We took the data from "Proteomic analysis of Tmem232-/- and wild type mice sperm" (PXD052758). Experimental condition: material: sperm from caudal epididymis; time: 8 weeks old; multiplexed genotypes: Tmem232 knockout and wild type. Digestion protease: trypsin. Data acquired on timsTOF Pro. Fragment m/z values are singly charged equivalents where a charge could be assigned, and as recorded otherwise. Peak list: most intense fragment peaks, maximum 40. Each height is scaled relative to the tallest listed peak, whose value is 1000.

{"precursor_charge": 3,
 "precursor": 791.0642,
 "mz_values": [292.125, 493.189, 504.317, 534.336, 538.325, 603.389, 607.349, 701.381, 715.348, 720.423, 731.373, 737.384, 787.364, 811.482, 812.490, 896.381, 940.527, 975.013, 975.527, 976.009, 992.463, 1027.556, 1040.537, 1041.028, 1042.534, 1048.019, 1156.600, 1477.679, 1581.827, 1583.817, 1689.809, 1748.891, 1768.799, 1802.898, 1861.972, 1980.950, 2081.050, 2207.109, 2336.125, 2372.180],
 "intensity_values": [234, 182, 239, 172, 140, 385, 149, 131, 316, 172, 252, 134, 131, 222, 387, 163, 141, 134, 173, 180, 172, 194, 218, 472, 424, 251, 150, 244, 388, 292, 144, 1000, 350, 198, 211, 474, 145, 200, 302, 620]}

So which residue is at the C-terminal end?
K = lysine.

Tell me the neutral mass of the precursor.
It is 2370.171 Da, since (m/z − 1.00728) × 3 gives that value.

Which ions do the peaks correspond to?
{"504.32": "y4", "603.39": "y5", "811.48": "y7", "940.53": "y8", "1027.56": "y9", "1748.89": "y15", "1861.97": "y16", "975.01": "y17^2", "1040.54": "y18^2", "292.13": "b2", "1768.80": "b15", "1980.95": "b17"}

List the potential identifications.
YQMSIHLLEDNSEAHVLLMK
Reliability: 0.99

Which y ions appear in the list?
y4, y5, y7, y8, y9, y15, y16, y17 and y18.

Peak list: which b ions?
b2, b15 and b17.

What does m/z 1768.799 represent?
Ion: b15. m/z: 1768.799. Corresponds to the first 15 residues (YQMSIHLLEDNSEAH), charge 1+.

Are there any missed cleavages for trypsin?
Zero missed sites.